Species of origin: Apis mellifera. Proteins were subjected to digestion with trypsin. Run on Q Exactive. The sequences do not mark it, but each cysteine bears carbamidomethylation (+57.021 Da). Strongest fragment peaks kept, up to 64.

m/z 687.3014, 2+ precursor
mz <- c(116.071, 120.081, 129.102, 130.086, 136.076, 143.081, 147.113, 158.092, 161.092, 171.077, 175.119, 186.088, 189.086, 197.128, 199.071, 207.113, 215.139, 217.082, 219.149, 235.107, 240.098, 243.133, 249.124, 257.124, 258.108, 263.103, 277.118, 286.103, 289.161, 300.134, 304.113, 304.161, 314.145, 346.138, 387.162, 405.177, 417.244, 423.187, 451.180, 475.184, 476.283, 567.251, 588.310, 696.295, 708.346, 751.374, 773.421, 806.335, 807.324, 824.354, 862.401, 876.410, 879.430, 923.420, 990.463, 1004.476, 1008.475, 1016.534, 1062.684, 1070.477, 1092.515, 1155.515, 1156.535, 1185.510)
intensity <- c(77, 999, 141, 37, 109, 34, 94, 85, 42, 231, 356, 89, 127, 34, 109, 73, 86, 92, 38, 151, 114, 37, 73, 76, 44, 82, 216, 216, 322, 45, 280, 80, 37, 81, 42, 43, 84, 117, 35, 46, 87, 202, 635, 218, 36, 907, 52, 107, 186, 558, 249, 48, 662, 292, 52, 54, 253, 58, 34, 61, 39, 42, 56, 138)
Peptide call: STDFVQEYDGGR
Confidence in the match: 99%
Modifications: none | Molecular formula: C58H84N16O23 | Mass error: -0.9 ppm | Bonds covered: 8 of 11 | Organism: Apis mellifera | Neutral mass: 1372.588 Da | Order not fixed by the main ion series: S1-T2, Y8-D9
Ion assignments: imm(F) = 120.081 | y7 = 824.354 | y1 = 175.119 | y3 = 289.161 | y8 = 923.420 | b3 = 304.113 | b2-H2O = 171.077 | y6 = 696.295 | b3-H2O = 286.103 | y5 = 567.251 | y7-NH3 = 807.324 | DF-CO internal = 235.107 | y10 = 1185.510 | b2 = 189.086 | a4 = 423.187 | QE-H2O internal = 240.098 | imm(Y) = 136.076 | y7-H2O = 806.335 | y1-NH3 = 158.092 | DF internal = 263.103 | y9 = 1070.477 | QE internal = 258.108 | a2 = 161.092 | y4-NH3 = 387.162 | b4 = 451.180
Probable co-eluting peptide: ESFEQYGNIER/2 at m/z 686.31, with b2 = 217.082 | y2 = 304.161 | y3 = 417.244 | y5 = 588.310 | y6 = 751.374 | y7 = 879.430 | y8 = 1008.475